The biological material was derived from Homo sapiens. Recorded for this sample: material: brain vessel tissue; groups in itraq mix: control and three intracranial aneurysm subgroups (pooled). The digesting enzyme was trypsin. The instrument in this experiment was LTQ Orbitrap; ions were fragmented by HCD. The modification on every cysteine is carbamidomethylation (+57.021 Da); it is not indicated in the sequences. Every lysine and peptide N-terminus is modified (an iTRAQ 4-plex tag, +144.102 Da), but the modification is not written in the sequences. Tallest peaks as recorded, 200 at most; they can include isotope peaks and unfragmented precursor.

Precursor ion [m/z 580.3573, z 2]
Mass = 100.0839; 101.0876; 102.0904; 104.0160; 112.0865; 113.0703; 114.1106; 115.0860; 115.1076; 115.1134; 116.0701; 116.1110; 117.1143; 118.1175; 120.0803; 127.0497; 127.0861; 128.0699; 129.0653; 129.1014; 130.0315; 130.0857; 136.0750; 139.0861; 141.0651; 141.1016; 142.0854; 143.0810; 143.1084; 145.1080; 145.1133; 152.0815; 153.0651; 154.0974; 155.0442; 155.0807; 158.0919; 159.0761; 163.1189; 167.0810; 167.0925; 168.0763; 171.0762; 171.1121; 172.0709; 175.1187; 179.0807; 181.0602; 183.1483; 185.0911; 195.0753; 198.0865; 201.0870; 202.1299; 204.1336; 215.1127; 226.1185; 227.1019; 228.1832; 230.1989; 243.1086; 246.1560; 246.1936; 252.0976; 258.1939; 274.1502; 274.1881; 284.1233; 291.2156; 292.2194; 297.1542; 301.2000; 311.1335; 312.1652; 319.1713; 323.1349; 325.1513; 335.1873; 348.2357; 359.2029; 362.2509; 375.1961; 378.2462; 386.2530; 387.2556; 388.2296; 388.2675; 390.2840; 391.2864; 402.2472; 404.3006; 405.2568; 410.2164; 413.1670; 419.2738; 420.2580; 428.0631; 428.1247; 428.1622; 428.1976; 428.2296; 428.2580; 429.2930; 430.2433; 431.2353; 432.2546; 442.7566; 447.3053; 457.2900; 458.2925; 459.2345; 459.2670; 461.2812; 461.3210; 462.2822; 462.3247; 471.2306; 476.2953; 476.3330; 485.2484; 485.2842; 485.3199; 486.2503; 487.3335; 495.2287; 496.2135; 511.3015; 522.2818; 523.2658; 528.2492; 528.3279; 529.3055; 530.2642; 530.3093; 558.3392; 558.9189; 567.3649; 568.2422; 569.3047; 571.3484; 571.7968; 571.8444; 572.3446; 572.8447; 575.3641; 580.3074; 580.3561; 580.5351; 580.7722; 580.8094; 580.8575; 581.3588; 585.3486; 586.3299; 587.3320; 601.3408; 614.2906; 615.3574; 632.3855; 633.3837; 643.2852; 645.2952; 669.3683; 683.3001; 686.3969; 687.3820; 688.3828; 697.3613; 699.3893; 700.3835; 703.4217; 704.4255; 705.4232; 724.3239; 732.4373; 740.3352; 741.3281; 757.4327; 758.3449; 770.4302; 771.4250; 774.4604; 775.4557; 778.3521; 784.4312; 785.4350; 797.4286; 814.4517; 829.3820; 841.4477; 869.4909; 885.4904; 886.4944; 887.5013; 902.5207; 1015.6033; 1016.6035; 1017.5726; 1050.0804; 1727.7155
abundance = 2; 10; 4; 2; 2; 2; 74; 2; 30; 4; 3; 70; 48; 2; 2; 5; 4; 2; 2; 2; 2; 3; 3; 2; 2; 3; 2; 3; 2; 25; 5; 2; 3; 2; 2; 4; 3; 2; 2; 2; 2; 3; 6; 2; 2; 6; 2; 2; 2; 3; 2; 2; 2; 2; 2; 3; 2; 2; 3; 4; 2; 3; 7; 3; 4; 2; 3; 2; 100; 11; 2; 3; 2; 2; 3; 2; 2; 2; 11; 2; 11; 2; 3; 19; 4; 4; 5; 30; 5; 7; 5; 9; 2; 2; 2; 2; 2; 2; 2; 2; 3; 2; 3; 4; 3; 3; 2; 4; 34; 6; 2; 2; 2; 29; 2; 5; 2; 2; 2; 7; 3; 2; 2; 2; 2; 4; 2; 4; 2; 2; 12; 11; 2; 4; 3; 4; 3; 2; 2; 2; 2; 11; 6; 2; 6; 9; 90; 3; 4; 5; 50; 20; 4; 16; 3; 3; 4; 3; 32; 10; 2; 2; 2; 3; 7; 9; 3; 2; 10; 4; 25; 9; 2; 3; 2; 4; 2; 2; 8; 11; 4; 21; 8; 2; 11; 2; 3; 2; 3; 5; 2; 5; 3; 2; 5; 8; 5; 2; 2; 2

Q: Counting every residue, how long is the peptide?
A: 9 residues.

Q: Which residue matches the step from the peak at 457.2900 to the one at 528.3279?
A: The difference is 71.0379, which corresponds to alanine (A), residue mass 71.0371.

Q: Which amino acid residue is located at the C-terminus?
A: Lysine, i.e. K.

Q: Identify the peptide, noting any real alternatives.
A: LQAAGNAVK
Certainty: 0.99
Not ruled out: nothing close

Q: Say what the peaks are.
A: 291.2156 is y1, 580.3561 is precursor(2+), 114.1106 is tag reporter, 116.1110 is tag reporter, 117.1143 is tag reporter, 457.2900 is b3, 632.3855 is y5, 115.1076 is tag reporter, 390.2840 is y2, 461.3210 is y3, 145.1080 is cleaved tag, 703.4217 is y6, 774.4604 is y7, 386.2530 is b2, 528.3279 is b4, 770.4302 is b7, 571.8444 is precursor-17(2+), 292.2194 is y1 M+1, 699.3893 is b6, 633.3837 is y5 M+1, 704.4255 is y6 M+1, 686.3969 is y6-17, 575.3641 is y4, 572.3446 is precursor-17(2+) M+1, 458.2925 is b3 M+1, 902.5207 is y8, 462.3247 is y3 M+1, 391.2864 is y2 M+1, 885.4904 is y8-17, 230.1989 is a1, 387.2556 is b2 M+1, 258.1939 is b1, 115.1134 is tag reporter, 585.3486 is b5, 886.4944 is y8-17 M+1, 558.3392 is y4-17, 274.1881 is y1-17, 143.0810 is int. AA, 615.3574 is y5-17, 429.2930 is a3, 243.1086 is int. AGN, 115.0860 is int. AA-28, 869.4909 is b8, 757.4327 is y7-17, 705.4232 is y6 M+2, 171.1121 is int. AV, 571.3484 is precursor-18(2+), 129.0653 is int. AG, 118.1175 is tag reporter M+1, 572.8447 is precursor-17(2+) M+2, 511.3015 is b4-17, 887.5013 is y8-17 M+2, 172.0709 is int. GN

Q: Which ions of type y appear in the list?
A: y1, y2, y3, y4, y5, y6, y7 and y8.

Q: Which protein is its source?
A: Talin-1 (TLN1, Q9Y490), residues 2456 to 2464 (not unique: other genes encoding it, 1).